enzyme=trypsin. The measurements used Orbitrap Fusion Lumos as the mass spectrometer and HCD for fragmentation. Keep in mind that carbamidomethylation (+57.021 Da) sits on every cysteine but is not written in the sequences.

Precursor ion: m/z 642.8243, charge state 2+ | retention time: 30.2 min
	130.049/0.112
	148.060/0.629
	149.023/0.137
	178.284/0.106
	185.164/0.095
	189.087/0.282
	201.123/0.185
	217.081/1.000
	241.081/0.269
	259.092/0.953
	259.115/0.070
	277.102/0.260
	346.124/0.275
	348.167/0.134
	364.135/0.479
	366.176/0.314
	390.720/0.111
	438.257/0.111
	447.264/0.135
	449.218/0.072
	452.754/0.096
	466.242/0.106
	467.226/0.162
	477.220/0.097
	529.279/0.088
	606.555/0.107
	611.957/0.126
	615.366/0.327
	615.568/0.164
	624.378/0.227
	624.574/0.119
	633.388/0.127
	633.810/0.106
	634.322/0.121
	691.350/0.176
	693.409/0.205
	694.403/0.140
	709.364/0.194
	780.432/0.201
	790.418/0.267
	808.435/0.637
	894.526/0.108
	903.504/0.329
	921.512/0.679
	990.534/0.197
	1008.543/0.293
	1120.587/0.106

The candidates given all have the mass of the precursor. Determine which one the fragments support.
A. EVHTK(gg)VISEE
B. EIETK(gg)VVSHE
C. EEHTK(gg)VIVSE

Choose A, EVHTK(gg)VISEE. Match counts for b and y ions: 10 for A, 1 for B and 2 for C.

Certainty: 99%
Peak annotations:
148.060 y1+
277.102 y2+
364.135 y3+
477.220 y4+
366.176 b3+
467.226 b4+
709.364 b5+
808.435 b6+
921.512 b7+
1008.543 b8+
130.049 y1-H2O+
259.092 y2-H2O+
346.124 y3-H2O+
348.167 b3-H2O+
449.218 b4-H2O+
691.350 b5-H2O+
790.418 b6-H2O+
903.504 b7-H2O+
452.754 b7-NH3++
990.534 b8-H2O+
201.123 a2+
780.432 a6+
633.810 p-H2O++
189.087 internal-SE-CO
217.081 internal-SE